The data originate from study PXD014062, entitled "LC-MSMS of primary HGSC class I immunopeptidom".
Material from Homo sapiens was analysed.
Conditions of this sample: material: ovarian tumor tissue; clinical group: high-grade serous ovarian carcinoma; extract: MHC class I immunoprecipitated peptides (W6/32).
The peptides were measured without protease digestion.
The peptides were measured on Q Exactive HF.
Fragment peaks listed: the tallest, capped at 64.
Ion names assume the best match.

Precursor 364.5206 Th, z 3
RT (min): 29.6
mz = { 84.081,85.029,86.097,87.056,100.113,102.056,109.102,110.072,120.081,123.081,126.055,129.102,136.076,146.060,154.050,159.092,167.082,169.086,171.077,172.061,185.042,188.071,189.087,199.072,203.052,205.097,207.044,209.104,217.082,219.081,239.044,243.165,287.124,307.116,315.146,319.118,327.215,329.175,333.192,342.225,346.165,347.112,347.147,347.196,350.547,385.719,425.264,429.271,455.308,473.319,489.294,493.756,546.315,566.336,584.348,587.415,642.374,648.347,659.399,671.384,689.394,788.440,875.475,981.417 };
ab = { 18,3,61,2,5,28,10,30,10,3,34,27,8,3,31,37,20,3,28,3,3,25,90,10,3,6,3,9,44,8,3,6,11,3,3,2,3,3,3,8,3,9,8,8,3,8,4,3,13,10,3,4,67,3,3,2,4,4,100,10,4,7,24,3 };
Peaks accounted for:
m/z 84.081: imm(K-NH3)
m/z 86.097: imm(L/I)
m/z 102.056: imm(E)
m/z 159.092: imm(W)
m/z 189.087: a2
m/z 199.072: b2-H2O
m/z 205.097: y1
m/z 217.082: b2
m/z 327.215: internal LGR
m/z 333.192: y2
m/z 342.225: internal GRK
m/z 385.719: y6-H2O^2
m/z 455.308: internal LGRK
m/z 489.294: y3
m/z 493.756: y8-H2O^2
m/z 546.315: y4
m/z 642.374: y5-NH3
m/z 659.399: y5
m/z 788.440: y6
m/z 875.475: y7
Peptide matches:
#1 SESELGRKW [high, 99%]
Mods: none; Theoretical neutral mass: 1090.5407 Da; Bond coverage: 7 of 8; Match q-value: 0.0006; Protein: MICOS complex subunit MIC10 (MICOS10, Q5TGZ0); Taxon: Homo sapiens